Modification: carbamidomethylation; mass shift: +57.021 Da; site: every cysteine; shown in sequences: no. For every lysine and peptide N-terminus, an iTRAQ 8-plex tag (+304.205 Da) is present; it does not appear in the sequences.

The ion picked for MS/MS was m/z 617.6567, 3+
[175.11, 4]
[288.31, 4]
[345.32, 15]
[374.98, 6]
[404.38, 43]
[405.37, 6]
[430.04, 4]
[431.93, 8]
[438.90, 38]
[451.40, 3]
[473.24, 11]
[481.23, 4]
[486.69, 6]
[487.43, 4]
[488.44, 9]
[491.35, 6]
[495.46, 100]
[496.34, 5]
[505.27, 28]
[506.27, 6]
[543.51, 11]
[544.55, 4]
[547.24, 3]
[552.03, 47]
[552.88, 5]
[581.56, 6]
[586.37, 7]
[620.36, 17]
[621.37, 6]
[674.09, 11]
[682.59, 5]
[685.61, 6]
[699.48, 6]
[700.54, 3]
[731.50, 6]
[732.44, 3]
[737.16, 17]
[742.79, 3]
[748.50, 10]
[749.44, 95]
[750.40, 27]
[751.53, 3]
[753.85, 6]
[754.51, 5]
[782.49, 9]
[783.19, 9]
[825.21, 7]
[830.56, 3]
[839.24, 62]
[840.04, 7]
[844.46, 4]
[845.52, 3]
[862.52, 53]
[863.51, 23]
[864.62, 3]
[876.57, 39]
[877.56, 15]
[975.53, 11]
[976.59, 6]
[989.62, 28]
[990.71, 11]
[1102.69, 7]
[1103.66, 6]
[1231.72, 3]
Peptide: VSEQQLLEDCGIR
P(correct): 0.99
Calculated monoisotopic mass: 1849.9511 Da
Cleavages seen: 11 of 12
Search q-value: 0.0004
Source protein: NAD(+) hydrolase SARM1 (Sarm1, D3ZUM2)
Observed mass: 1849.948 Da
Order not shown by the fragments: E3-Q4
Assigned peaks: y1+ 175.11, y2+ 288.31, y3+ 345.32, b1+ 404.38, b1+ isotope 405.37, y7++ 431.93, b5++ 438.90, y8++ 488.44, b2+ 491.35, b6++ 495.46, y4+ 505.27, y4+ isotope 506.27, b7++ 552.03, y5+ 620.36, y5+ isotope 621.37, b9++ 674.09, b4-NH3+ 731.50, b4-NH3+ isotope 732.44, b4+ 748.50, y6+ 749.44, y6+ isotope 750.40, b10++ 753.85, b11++ 782.49, b12++ 839.24, y7-H2O+ 844.46, y7+ 862.52, y7+ isotope 863.51, b5+ 876.57, b5+ isotope 877.56, y8+ 975.53, y8+ isotope 976.59, b6+ 989.62, b6+ isotope 990.71, b7+ 1102.69

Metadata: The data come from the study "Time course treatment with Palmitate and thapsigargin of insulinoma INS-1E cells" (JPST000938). Sample: Rattus rattus. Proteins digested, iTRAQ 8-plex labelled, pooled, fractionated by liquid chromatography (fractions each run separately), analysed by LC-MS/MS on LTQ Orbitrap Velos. Sample details: material: INS-1E insulinoma cells; strain: INS-1E. enzyme=trypsin. The instrument in this experiment was LTQ Orbitrap Velos; ions were fragmented by CID. Low-resolution MS/MS; allow 0.5 m/z on fragment masses.